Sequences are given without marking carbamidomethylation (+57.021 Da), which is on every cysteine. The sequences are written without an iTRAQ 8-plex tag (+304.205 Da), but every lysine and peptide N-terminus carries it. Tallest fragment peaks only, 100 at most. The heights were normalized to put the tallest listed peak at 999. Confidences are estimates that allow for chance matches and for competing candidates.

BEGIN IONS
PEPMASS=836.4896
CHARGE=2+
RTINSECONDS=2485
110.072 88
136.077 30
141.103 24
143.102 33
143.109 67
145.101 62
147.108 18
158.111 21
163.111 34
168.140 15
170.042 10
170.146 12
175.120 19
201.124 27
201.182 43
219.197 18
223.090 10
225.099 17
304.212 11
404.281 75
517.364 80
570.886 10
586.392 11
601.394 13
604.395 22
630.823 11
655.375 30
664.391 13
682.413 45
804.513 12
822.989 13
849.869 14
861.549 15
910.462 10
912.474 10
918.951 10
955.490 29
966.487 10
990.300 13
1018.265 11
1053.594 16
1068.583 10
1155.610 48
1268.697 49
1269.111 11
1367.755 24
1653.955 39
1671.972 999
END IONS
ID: VISLSGEHSIIGR [99%]
Modified residues: only the fixed ones
Molecular formula: C66[13C]7H126N21[15N]O22
Precursor error: +1.4 ppm
Backbone bonds with an ion: 9 of 12
Protein match: Superoxide dismutase [Cu-Zn] (Sod1, P08228)
Residues: 104-116
Protein's organism: Mus musculus
Observed mass: 1670.965 Da
Annotated peaks:
- Imm-H, 110.07
- y1, 175.12
- b1, 404.28
- b2, 517.36
- b3-H2O, 586.39
- b3, 604.40
- b10-H2O++, 655.38
- b10++, 664.39
- y6, 682.41
- b5, 804.51
- b6, 861.55
- y9, 955.49
- y10, 1068.58
- y11, 1155.61
- y12, 1268.70
- precursor, 1671.97

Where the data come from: Sample species: Mus musculus. Sample details: genotype: wild type; material: skeletal muscle; extract: bead-bound proteins from SOD1 pull-down. Proteolysis: trypsin. Data acquired on 5800 TOF/TOF.